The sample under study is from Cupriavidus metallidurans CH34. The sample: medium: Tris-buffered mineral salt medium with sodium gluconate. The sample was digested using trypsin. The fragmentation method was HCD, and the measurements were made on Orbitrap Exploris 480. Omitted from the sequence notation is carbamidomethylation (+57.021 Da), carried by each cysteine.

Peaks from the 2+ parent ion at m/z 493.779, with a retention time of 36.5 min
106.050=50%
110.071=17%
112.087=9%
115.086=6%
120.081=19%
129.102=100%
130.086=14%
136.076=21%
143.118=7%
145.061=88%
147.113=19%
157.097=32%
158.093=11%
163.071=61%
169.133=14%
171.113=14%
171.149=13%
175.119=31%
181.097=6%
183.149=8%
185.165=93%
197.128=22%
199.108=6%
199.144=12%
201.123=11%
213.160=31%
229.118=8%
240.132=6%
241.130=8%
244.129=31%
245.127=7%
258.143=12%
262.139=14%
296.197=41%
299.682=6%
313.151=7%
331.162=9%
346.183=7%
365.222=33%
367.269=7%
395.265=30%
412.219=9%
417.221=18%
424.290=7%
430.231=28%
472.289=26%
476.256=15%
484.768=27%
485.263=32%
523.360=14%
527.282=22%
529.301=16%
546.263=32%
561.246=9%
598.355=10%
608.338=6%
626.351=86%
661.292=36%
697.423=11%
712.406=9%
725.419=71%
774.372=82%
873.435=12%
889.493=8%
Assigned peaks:
y1	106.050
y2-H2O	145.061
y2	163.071
y3-H2O	244.129
y3	262.139
int(PVV)	296.197
b3-H2O	313.151
b3	331.162
int(PVVV)	395.265
int(KPVV)	424.290
precursor-NH3^2+	485.263
b5	527.282
a6	598.355
b6-H2O	608.338
b6	626.351
a7	697.423
b7	725.419
Putative peptide: SDKPVVVVGS
Estimated confidence: almost certain
Close rivals: -
Mods: none | Theoretical neutral mass: 985.5444 Da | Matched intensity: 38% | Backbone bonds with an ion: 6 of 9 | Source protein: Periplasmic L-asparaginase II (ansB, Q1LN10) | Location: 155-164 | Protein's organism: Cupriavidus metallidurans | Stretches of unproven order: S1-K3, P4-V5